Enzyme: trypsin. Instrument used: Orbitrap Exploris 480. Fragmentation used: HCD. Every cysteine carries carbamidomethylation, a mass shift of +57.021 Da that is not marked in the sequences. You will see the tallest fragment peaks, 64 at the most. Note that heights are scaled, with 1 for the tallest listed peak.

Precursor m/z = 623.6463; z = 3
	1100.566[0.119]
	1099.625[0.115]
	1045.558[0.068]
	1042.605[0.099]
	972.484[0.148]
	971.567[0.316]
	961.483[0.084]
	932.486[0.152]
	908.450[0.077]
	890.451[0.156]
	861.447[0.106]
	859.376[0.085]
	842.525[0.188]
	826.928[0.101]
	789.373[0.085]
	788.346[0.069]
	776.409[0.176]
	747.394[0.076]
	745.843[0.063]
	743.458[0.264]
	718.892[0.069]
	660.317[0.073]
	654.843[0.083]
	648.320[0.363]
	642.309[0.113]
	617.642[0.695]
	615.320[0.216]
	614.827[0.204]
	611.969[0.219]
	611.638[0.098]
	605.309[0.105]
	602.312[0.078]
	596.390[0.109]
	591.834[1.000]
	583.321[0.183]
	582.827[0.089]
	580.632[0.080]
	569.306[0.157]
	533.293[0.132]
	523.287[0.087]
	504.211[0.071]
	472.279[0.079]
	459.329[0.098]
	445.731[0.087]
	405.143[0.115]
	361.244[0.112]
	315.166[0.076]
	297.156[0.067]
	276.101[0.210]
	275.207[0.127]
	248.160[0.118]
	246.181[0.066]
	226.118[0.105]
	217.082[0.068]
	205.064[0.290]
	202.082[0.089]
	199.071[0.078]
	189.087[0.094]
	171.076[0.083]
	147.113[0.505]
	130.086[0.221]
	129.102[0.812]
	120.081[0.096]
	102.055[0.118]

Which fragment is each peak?
y1 147.113
y2 248.160
y3 361.244
y5 533.293
y6 648.320
y7 776.409
y8 890.451
y8 2+ 445.731
y11 2+ 605.309
y12 2+ 654.843
y13 2+ 718.892
y15 2+ 826.928
y16 3+ 580.632
b2 217.082
b6 660.317
y1-H2O 129.102
y1-NH3 130.086
b2-H2O 199.071
b6-H2O 642.309
b7-H2O 789.373
b14-H2O 2+ 745.843
a1 102.055
a2 189.087
precursor-H2O 3+ 617.642
immonium F 120.081

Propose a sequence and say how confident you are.
ESTDKVFTANKN(+0.98)GDLTK 99%